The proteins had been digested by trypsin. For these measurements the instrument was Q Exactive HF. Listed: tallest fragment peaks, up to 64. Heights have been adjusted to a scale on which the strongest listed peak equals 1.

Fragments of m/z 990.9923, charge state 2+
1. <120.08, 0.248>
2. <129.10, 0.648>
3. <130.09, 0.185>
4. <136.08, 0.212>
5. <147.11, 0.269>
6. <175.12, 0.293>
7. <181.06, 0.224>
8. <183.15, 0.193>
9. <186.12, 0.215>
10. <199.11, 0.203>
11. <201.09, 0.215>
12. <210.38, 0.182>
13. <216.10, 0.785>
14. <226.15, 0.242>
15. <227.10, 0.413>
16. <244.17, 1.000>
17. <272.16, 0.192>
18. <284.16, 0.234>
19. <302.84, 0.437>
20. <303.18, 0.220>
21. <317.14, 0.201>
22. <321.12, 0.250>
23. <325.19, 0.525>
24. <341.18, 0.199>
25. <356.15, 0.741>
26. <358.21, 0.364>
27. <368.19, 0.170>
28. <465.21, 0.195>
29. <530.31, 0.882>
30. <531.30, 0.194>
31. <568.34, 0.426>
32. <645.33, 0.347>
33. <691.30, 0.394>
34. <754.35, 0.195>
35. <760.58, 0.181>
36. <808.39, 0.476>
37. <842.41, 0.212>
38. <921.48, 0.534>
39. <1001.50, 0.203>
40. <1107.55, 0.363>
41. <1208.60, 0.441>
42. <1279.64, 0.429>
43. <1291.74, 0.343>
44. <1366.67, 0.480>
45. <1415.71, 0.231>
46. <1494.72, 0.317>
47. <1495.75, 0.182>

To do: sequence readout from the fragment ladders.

The 2+ precursor ion, m/z 990.9923, has neutral mass 1979.970 Da.

Beginning at water plus a proton (19.018), read the y ions from the C-terminus:
y1 175.12: +156.10 = R
y2 303.18: +128.06 = Q
y4 530.31: +227.13 = a gap that could be A + R, or L/I + N, or Q + V
y5 645.33: +115.02 = D
y6 808.39: +163.06 = Y
y7 921.48: +113.09 = L/I
y8 1107.55: +186.07 = W
y9 1208.60: +101.05 = T
y10 1279.64: +71.04 = A
y11 1366.67: +87.03 = S
y12 1494.72: +128.05 = Q
Delta mass, final y ion to intact peptide (MH+): 486.26 = residues not identified by this step

Start at 1.007 (a proton) and follow the b series from the N-terminus:
b2 216.10: +215.09 = a gap that could be N + T, or Q + S
b3 317.14: +101.04 = T

b 317.14 plus y 1494.72 differs from the neutral mass plus two protons by 170.12 = a gap that could be A + V, or G + L/I

Combined: [215.09]T[170.12]QSATWLYD[227.13]QR. These steps give only the mass of each gap. Mass does not tell L from I, so L stands for either.

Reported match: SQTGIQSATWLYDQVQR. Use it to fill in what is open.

SQ weighs 215.091, for the gap of 215.09.
GI weighs 170.106, for the gap of 170.12.
QV weighs 227.127, for the gap of 227.13.
Calculated mass 1979.970 Da; observed 1979.970 Da.

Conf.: 0.99
Peaks accounted for:
ion	m/z
Imm-Y	136.08
y1	175.12
b2	216.10
int TGI	272.16
y2	303.18
b3	317.14
b4-H2O	356.15
y4	530.31
y5	645.33
y6	808.39
y7	921.48
y8	1107.55
y9	1208.60
y10	1279.64
y11	1366.67
y12	1494.72